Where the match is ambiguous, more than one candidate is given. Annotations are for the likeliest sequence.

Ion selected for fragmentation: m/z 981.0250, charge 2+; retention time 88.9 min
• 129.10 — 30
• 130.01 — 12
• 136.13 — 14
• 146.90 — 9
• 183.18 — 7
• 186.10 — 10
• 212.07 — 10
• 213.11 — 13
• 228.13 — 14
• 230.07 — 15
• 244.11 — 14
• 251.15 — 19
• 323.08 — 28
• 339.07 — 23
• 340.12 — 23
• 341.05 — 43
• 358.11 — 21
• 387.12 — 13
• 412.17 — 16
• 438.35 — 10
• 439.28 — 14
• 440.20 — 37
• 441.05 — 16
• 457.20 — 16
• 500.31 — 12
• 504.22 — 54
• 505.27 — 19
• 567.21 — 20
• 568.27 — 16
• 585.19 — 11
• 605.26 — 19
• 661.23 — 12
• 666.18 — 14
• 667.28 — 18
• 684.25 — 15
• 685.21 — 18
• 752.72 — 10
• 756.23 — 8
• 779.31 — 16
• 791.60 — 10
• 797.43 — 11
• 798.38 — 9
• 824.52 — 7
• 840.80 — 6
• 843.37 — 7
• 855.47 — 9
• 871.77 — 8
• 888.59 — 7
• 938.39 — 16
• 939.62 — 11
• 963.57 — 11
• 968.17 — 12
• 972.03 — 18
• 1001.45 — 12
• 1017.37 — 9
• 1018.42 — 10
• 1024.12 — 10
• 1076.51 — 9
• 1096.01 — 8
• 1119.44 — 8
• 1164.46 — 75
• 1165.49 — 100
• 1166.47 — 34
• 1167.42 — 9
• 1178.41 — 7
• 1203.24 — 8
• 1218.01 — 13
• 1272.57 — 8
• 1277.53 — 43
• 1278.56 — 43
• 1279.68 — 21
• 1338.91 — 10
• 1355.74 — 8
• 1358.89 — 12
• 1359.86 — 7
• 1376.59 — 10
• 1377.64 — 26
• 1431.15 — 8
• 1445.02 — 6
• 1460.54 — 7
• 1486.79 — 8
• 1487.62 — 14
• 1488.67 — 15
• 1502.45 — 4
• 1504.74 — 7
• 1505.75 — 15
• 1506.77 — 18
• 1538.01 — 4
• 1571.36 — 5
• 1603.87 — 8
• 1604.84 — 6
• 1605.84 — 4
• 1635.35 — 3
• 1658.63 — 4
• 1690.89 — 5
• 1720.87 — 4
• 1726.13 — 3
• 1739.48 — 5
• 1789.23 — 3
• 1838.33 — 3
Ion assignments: y10 (1164.46) | y4 (504.22) | b3-17 (341.05) | y11 iso1 (1278.56) | y11 (1277.53) | b4-17 (440.20) | y1-18 (129.10) | b3 (358.11) | b5-18 (567.21) | y5 (605.26) | y4 iso1 (505.27) | b6-17 (667.28) | prec-18^2+ (972.03) | y8 (938.39) | b7-18 (779.31) | b4 (457.20) | b6 (684.25) | b2 (230.07) | b6-18 (666.18) | b2-17 (213.11) | b7 (797.43) | b5 (585.19) | y12 (1376.59) | b2-18 (212.07) | y13^2+ (752.72) | y1 (146.90) | y14 (1603.87) | y13 (1504.74) | y14 iso1 (1604.84)
Assignment: QTQVQVLPEFGETPLFK
Confidence: near certain
Share of listed intensity explained: 42%
Bond coverage: 10 of 16

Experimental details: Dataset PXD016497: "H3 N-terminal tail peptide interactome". The sample is from Xenopus laevis. Sample details: material: egg extract; extract: biotinylated H3.3 N-terminal tail peptide pull-down, streptavidin beads. The proteins were cleaved with trypsin. Data were collected with HCD fragmentation on Orbitrap Fusion. Fragment m/z values are accurate only to about 0.5.